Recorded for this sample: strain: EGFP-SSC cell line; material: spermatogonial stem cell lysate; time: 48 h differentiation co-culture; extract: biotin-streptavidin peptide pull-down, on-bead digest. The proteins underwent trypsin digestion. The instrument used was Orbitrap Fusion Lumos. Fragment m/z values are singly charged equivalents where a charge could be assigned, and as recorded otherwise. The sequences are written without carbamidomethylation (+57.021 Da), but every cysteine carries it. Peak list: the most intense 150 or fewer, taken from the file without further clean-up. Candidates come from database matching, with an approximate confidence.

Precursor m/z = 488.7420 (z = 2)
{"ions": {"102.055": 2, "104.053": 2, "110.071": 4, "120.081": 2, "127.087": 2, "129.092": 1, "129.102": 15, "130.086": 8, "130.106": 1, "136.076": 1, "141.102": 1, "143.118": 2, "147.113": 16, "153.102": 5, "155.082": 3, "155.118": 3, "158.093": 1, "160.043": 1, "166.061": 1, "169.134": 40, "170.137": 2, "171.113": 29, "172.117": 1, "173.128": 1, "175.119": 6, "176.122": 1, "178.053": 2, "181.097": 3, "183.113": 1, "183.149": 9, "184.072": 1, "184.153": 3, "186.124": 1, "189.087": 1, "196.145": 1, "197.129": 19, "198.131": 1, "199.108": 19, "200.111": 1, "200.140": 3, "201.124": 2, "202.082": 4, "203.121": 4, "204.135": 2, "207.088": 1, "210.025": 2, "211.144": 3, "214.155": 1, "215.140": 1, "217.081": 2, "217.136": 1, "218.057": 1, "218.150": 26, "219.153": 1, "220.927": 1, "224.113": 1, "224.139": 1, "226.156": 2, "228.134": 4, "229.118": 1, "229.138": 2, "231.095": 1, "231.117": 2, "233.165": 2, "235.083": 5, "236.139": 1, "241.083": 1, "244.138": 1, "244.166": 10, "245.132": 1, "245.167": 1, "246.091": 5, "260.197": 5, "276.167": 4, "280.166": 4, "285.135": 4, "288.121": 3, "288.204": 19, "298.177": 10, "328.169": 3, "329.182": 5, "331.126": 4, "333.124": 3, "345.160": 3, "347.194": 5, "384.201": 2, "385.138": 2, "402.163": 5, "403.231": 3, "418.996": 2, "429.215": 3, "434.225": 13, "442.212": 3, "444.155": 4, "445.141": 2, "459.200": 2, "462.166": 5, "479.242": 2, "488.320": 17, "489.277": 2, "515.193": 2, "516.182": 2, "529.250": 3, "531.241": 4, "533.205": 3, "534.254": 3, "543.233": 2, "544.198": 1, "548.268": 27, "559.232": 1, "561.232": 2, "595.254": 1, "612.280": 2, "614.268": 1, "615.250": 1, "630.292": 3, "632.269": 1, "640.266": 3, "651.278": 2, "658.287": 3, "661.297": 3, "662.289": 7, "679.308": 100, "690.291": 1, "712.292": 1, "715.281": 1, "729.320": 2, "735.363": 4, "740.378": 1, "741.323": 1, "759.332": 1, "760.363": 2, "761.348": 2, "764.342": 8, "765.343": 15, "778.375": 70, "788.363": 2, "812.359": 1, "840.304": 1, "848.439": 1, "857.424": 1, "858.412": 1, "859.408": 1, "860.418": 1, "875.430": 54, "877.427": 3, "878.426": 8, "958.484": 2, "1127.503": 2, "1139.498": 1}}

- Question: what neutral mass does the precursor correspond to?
  975.469 Da, calculated as (m/z − 1.00728) × 2.

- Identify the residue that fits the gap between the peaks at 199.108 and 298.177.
  Subtraction gives 99.069, which matches the residue mass of valine (V) (99.068).

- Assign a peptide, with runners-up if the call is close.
  TPVMNSEAK
Reliability: confident

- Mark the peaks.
  E immonium (102.055), M immonium (104.053), y1-18 (129.102), y1-17 (130.086), y1-18+i (130.106), y1 (147.113), int PV-28 (169.134), int PV-28+i (170.137), a2 (171.113), a2+i (172.117), b2-18 (181.097), int NS-18 (184.072), int SE-28 (189.087), int PV (197.129), int PV+i (198.131), b2 (199.108), b2+i (200.111), y2-18 (200.140), y2-17 (201.124), int NS (202.082), int VM-28 (203.121), int SE (217.081), y2 (218.150), y2+i (219.153), int VM (231.117), int MN (246.091), b3-18 (280.166), int SEA (288.121), b3 (298.177), int PVM (328.169), y3-18 (329.182), int NSE (331.126), int MNS (333.124), int VMN (345.160), y3 (347.194), int NSEA (402.163), b4 (429.215), y4 (434.225), int PVMN (442.212), int MNSE (462.166), y5-17 (531.241), y5 (548.268), b6-18 (612.280), b6 (630.292), int PVMNSE (658.287), y6-18 (661.297), y6-17 (662.289), y6 (679.308), b7-18 (741.323), b7 (759.332), y7-18 (760.363), y7-17 (761.348), y7 (778.375), b8-18 (812.359), y8-18 (857.424), y8 (875.430)